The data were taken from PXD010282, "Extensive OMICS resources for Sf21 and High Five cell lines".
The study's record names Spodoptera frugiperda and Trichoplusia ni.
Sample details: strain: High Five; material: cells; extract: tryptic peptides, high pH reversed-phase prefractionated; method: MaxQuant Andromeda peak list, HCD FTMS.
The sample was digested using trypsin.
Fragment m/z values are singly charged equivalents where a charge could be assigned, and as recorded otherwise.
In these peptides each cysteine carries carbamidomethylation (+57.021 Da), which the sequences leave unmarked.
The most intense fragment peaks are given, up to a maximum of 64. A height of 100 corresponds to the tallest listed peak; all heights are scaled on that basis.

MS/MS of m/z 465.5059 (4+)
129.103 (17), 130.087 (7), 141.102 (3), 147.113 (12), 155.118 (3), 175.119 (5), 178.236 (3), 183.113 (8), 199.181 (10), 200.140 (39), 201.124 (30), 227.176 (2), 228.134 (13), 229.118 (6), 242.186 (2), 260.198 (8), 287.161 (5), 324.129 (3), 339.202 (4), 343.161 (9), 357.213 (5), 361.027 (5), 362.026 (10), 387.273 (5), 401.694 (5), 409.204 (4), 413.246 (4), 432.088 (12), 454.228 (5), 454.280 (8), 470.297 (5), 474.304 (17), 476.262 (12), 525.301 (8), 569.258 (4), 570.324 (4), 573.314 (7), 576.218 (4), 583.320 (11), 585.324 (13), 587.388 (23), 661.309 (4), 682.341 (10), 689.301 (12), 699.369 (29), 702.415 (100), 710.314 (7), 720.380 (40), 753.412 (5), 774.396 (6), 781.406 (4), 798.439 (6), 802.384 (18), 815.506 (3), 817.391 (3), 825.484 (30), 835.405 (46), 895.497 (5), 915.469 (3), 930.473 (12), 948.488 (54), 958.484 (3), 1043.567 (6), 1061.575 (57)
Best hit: DLKLDNVLLDHEGHIK
Confidence in the match: 99%
Error: -0.2 ppm; Explained intensity: 52%; Bond coverage: 13 of 15; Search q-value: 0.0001; Neutral mass: 1857.994 Da
Peak identities:
| m/z | ion |
|---|---|
| 147.11 | y1 |
| 260.20 | y2 |
| 454.28 | y4 |
| 583.32 | y5 |
| 720.38 | y6 |
| 835.41 | y7 |
| 948.49 | y8 |
| 1061.58 | y9 |
| 229.12 | b2 |
| 357.21 | b3 |
| 470.30 | b4 |
| 585.32 | b5 |
| 699.37 | b6 |
| 798.44 | b7 |
| 570.32 | b10(2+) |
| 129.10 | y1-H2O |
| 130.09 | y1-NH3 |
| 242.19 | y2-H2O |
| 817.39 | y7-H2O |
| 409.20 | y7-H2O(2+) |
| 930.47 | y8-H2O |
| 1043.57 | y9-H2O |
| 339.20 | b3-H2O |
| 682.34 | b6-NH3 |
| 781.41 | b7-NH3 |
| 201.12 | a2 |
| 199.18 | int. LL-CO |
| 227.18 | int. LL |
| 324.13 | int. HEG |
| 343.16 | int. LDN |